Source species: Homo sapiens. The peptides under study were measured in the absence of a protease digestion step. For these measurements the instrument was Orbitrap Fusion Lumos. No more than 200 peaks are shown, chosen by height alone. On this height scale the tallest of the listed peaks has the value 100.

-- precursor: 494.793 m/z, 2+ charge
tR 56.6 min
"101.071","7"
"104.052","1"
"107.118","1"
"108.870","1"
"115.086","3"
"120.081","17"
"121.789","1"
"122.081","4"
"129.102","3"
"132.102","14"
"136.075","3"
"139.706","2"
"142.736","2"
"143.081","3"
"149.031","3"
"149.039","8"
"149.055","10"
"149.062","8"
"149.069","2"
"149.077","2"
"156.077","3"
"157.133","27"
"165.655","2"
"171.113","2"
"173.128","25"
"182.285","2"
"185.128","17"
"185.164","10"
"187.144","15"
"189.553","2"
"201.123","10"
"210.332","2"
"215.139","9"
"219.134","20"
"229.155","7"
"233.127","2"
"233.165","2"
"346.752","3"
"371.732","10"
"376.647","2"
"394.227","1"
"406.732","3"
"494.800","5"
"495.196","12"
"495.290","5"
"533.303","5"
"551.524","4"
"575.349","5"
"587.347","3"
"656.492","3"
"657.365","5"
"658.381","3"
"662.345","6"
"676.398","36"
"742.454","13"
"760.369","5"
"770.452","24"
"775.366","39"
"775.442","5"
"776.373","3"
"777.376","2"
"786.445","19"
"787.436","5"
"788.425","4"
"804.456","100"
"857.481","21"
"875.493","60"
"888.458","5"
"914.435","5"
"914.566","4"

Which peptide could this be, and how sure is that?
LAQTRSLSL
Match confidence: 0.99

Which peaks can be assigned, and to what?
101.071: imm Q | 132.102: y1 | 157.133: a2 | 185.128: b2 | 201.123: y2-H2O | 219.134: y2 | 575.349: y5 | 657.365: b6 | 658.381: y6-H2O | 676.398: y6 | 742.454: a7 | 770.452: b7 | 786.445: y7-H2O | 787.436: y7-NH3 | 804.456: y7 | 857.481: b8 | 875.493: y8